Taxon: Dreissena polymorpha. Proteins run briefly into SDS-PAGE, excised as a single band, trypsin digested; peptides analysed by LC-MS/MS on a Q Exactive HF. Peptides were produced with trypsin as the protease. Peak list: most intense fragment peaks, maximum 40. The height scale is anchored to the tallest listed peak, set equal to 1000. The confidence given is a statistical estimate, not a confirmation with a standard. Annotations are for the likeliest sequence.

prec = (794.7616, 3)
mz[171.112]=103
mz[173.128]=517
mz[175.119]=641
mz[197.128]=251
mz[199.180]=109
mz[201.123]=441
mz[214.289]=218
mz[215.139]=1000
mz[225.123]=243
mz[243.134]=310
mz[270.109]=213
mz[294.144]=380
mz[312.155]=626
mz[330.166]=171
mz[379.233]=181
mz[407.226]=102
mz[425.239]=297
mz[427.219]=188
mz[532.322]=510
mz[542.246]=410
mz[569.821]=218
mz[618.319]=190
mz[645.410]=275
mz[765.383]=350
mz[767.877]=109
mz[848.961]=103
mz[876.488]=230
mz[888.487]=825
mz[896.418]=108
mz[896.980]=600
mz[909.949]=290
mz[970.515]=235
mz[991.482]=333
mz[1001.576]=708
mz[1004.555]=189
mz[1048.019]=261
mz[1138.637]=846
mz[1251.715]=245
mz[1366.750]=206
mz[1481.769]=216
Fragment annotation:
175.119,y1 +R
532.322,y4 +PFL
645.410,y5 +L
888.487,y7 +NE
1001.576,y8 +I
1138.637,y9 +H
569.821,y9²⁺
1251.715,y10 +I
1366.750,y11 +D
1481.769,y12 +D
896.980,y15²⁺ +PTL
970.515,y16²⁺ +F
243.134,b2 +EI
330.166,b3 +S
225.123,b2-H2O
312.155,b3-H2O
425.239,b4-H2O
215.139,a2
173.128,internal-IS-CO
201.123,internal-IS
427.219,internal-PTLD
542.246,internal-PTLDD
Leading candidate: EISIFPTLDDIHINELPFLR
How sure: 99%
Chemical formula: C111H172N26O32
Mass error: -0.1 ppm
Intensity explained: 72%
Bond coverage: 13 of 19
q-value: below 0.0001
Protein: NF-X1-type domain-containing protein (DPMN_070503, A0A9D4BVP2)
Taxon: Dreissena polymorpha
Order not fixed by the main ion series: E1-I2, P6-L8, N14-E15, P17-L19